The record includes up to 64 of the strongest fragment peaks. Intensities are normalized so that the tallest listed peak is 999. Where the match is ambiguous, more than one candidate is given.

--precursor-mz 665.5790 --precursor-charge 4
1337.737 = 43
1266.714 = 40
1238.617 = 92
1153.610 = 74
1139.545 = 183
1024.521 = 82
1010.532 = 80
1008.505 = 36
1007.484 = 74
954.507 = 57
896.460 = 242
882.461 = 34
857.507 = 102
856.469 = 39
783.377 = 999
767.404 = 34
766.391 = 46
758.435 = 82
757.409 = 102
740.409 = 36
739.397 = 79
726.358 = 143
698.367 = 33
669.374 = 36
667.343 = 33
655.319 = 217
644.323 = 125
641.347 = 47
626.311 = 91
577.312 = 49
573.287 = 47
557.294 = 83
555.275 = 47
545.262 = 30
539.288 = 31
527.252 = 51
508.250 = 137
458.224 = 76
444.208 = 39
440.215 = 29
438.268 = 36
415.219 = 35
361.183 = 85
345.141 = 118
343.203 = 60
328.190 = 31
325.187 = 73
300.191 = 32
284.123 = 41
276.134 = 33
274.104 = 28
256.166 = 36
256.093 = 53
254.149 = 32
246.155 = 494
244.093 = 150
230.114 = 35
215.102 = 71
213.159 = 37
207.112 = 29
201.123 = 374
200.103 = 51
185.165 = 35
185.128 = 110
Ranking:
  AYSWDYIYEPDAQTVVEELLVR (60%)
  something unlisted (40%)
Assigned peaks:
1337.737 = 43 = unassigned
1266.714 = 40 = unassigned
1238.617 = 92 = unassigned
1153.610 = 74 = unassigned
1139.545 = 183 = unassigned
1024.521 = 82 = unassigned
1010.532 = 80 = y17-NH3++
1008.505 = 36 = unassigned
1007.484 = 74 = unassigned
954.507 = 57 = unassigned
896.460 = 242 = unassigned
882.461 = 34 = unassigned
857.507 = 102 = y7
856.469 = 39 = unassigned
783.377 = 999 = unassigned
767.404 = 34 = unassigned
766.391 = 46 = unassigned
758.435 = 82 = y6
757.409 = 102 = unassigned
740.409 = 36 = unassigned
739.397 = 79 = unassigned
726.358 = 143 = unassigned
698.367 = 33 = unassigned
669.374 = 36 = unassigned
667.343 = 33 = unassigned
655.319 = 217 = unassigned
644.323 = 125 = unassigned
641.347 = 47 = unassigned
626.311 = 91 = unassigned
577.312 = 49 = unassigned
573.287 = 47 = unassigned
557.294 = 83 = unassigned
555.275 = 47 = unassigned
545.262 = 30 = unassigned
539.288 = 31 = unassigned
527.252 = 51 = unassigned
508.250 = 137 = unassigned
458.224 = 76 = unassigned
444.208 = 39 = unassigned
440.215 = 29 = unassigned
438.268 = 36 = unassigned
415.219 = 35 = unassigned
361.183 = 85 = unassigned
345.141 = 118 = unassigned
343.203 = 60 = unassigned
328.190 = 31 = unassigned
325.187 = 73 = unassigned
300.191 = 32 = unassigned
284.123 = 41 = unassigned
276.134 = 33 = unassigned
274.104 = 28 = unassigned
256.166 = 36 = unassigned
256.093 = 53 = unassigned
254.149 = 32 = unassigned
246.155 = 494 = unassigned
244.093 = 150 = unassigned
230.114 = 35 = unassigned
215.102 = 71 = unassigned
213.159 = 37 = unassigned
207.112 = 29 = a2
201.123 = 374 = unassigned
200.103 = 51 = unassigned
185.165 = 35 = unassigned
185.128 = 110 = unassigned

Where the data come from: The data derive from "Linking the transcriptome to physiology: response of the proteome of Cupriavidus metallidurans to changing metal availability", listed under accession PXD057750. Origin (species): Cupriavidus metallidurans CH34. Experimental condition: medium: Tris-buffered mineral salt medium with sodium gluconate. Protease: trypsin. These are HCD spectra acquired on Orbitrap Exploris 480.